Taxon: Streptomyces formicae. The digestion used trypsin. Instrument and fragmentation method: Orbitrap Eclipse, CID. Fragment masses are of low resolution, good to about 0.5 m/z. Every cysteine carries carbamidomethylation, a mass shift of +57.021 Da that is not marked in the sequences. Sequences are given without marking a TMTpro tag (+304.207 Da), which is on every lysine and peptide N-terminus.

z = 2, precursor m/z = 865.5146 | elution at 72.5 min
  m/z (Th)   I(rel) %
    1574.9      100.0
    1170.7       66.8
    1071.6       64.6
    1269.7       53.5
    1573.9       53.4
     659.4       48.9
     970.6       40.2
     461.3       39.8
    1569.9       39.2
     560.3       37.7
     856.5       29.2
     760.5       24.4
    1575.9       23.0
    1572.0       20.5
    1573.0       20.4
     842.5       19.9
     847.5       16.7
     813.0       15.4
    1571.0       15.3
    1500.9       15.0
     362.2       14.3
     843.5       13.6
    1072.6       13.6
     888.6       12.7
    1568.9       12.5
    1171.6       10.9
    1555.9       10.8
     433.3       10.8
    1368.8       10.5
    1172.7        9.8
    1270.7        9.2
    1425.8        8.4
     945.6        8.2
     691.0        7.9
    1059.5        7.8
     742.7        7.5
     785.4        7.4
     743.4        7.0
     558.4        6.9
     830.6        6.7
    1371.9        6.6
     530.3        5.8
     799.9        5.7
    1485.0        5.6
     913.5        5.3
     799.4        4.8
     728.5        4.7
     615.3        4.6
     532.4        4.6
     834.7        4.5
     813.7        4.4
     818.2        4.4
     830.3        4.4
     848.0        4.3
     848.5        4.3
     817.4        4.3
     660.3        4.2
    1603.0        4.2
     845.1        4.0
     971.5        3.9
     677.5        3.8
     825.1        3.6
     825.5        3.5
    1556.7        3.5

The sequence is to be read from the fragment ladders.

Given a precursor m/z of 865.5146 and a charge of 2+, the neutral mass equals 1729.015 Da.

y ladder as read from the C-terminus, with water plus a proton (19.018) as the base:
y(n) 558.4: +539.4 = an unassigned stretch
y(n) 728.5: +170.1 = a gap that fits A + V, or G + L/I (order open)
y(n) 785.4: +56.9 = G
y(n) 842.5: +57.1 = G
y(n) 913.5: +71.0 = A
y(n) 970.6: +57.1 = G
y(n) 1071.6: +101.0 = T
y(n) 1170.7: +99.1 = V
y(n) 1269.7: +99.0 = V
y(n) 1368.8: +99.1 = V
Between the last y ion and the whole peptide (MH+): 361.2 = G with the terminal +304.21

b series, read from the N-terminus, beginning at a proton (1.007):
b1 362.2: +361.2 = G with the terminal +304.21
b2 461.3: +99.1 = V
b3 560.3: +99.0 = V
b4 659.4: +99.1 = V
b5 760.5: +101.1 = T
b6 817.4: +56.9 = G
b7 888.6: +71.2 = A
b8 945.6: +57.0 = G
b(n) 1059.5: +113.9 = maybe N, or G + G
b(n) 1172.7: +113.2 = L/I
b(n) 1371.9: +199.2 = a gap that fits A + Q (order open)
b(n) 1485.0: +113.1 = L/I
b(n) 1555.9: +70.9 = A
Last b -> MH+ - H2O (whole peptide): 156.1 = R

Joining the ladders at b 1059.5 and y 728.5: 57.0 = G

From these steps alone: GVVVTGAGGGL<gap 199.2>LAR. Mass does not tell L from I, so L stands for either.

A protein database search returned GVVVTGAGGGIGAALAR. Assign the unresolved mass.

199.2 Da is GAA, whose residues add up to 199.096.
The peptide's calculated mass is 1729.017 Da.

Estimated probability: 0.99
Matched peaks:
362.2 b1
433.3 a2
461.3 b2
532.4 a3
558.4 y6
560.3 b3
659.4 b4
660.3 b4 iso1
728.5 y8
760.5 b5
785.4 y9
799.4 b6-H2O
817.4 b6
825.5 y10-NH3
842.5 y10
843.5 y10 iso1
856.5 parent-H2O²⁺
888.6 b7
913.5 y11
945.6 b8
970.6 y12
971.5 y12 iso1
1059.5 b10
1071.6 y13
1072.6 y13 iso1
1170.7 y14
1171.6 y14 iso1
1172.7 b11
1269.7 y15
1270.7 y15 iso1
1368.8 y16
1371.9 b14
1485.0 b15
1555.9 b16
1556.7 b16 iso1